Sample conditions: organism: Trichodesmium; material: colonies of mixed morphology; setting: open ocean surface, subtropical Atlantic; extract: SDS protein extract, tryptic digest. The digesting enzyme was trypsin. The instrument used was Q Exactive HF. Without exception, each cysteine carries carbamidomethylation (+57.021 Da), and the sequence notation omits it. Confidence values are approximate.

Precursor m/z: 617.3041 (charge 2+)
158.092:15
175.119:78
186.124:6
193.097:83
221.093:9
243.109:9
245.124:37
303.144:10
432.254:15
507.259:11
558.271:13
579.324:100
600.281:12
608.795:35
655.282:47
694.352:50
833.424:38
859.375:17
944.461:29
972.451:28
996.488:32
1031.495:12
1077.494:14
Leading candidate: GYYRDFGLSR (0.99)
Modifications: none
Elemental formula: C56H80N16O16
Intensity explained: 89%
Cleavages seen: 7 of 9
Residues the ladder does not order: G1-Y2, Y3-R4
Fragment assignments:
ion	m/z
y1-17	158.092
y1	175.119
a2	193.097
b2	221.093
y2-17	245.124
y4	432.254
y8^2	507.259
y5	579.324
precursor-17^2	608.795
b5	655.282
y6	694.352
y7-17	833.424
b7	859.375
a8	944.461
b8	972.451
y8-17	996.488